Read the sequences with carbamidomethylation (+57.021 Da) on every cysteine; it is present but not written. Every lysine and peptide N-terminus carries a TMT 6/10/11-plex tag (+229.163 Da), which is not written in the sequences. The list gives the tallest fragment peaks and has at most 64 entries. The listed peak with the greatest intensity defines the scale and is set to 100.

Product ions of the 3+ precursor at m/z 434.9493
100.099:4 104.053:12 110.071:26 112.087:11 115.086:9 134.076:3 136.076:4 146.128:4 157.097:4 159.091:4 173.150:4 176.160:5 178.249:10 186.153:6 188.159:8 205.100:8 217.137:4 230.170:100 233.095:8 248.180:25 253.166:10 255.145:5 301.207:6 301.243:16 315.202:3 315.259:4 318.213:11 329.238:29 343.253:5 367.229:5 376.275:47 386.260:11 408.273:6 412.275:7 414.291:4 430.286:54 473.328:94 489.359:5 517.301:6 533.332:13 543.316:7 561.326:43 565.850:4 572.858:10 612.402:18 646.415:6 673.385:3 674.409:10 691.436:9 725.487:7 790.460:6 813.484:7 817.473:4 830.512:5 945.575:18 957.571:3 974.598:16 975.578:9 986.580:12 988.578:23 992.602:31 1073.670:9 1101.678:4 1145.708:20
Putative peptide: VTMLRPK
Confidence in the match: high, 99%
Formula: C53[13C]8H109N13[15N]2O13S | Intensity explained: 59% | Protein: Double-strand break repair protein MRE11 (MRE11, P49959) | Protein positions: 198-204 | Species: Homo sapiens | Neutral mass: 1301.826 Da
What each peak is: whole tag = 230.170, y2 = 473.328, b2 = 430.286, y1 = 376.275, b3 = 561.326, b1 = 329.238, y3-NH3 = 612.402, y6 = 974.598, a1 = 301.243, a3 = 533.332, immonium M = 104.053, immonium R-NH3 = 112.087, b4 = 674.409, int TM-CO = 205.100, int TM = 233.095, b5-NH3 = 813.484, y4-NH3 = 725.487, b2-H2O = 412.275, b3-H2O = 543.316, a4 = 646.415, b5 = 830.512, y6-NH3 = 957.571

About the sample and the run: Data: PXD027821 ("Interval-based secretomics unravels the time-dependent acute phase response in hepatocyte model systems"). This sample is of Homo sapiens origin. Protease for the digest: trypsin. Mass spectrometer: Q Exactive.